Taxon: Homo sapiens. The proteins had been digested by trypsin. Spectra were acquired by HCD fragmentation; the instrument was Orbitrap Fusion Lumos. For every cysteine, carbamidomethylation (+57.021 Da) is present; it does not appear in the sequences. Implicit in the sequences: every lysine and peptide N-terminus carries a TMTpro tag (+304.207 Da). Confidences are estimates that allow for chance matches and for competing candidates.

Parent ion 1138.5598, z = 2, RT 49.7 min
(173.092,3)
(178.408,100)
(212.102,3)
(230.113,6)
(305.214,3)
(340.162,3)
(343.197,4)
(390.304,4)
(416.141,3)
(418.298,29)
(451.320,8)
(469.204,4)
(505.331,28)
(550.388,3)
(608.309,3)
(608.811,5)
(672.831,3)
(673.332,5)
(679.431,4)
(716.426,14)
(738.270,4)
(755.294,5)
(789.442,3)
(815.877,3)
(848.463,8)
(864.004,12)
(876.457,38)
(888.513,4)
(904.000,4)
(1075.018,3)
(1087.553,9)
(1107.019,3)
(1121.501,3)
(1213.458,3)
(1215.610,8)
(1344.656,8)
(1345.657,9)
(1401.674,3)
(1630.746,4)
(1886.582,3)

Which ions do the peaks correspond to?
876.457: b5, 418.298: b1, 505.331: b2, 716.426: b4, 1345.657: b9 isotope, 1087.553: b7, 1344.656: b9, 1215.610: b8, 848.463: a5, 230.113: int SAA, 390.304: a1, 343.197: int ISAA, 469.204: int PNQE, 1630.746: b12, 305.214: whole tag, 212.102: int SAA-H2O, 340.162: int PNQ, 1401.674: b10, 173.092: y2-H2O, 416.141: int EGND

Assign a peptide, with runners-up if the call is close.
LSPNCPNQEGNDISAALAT (0.99)

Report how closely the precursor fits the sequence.
Taking 1138.5610 as the calculated m/z, the error equals -1.1 ppm.

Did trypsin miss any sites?
Zero.

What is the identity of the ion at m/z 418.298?
Peak at m/z 418.298, assigned b1: the first residue (L), charge 1+.

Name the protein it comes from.
RAB6-interacting golgin (GORAB, Q5T7V8), residues 351 to 369.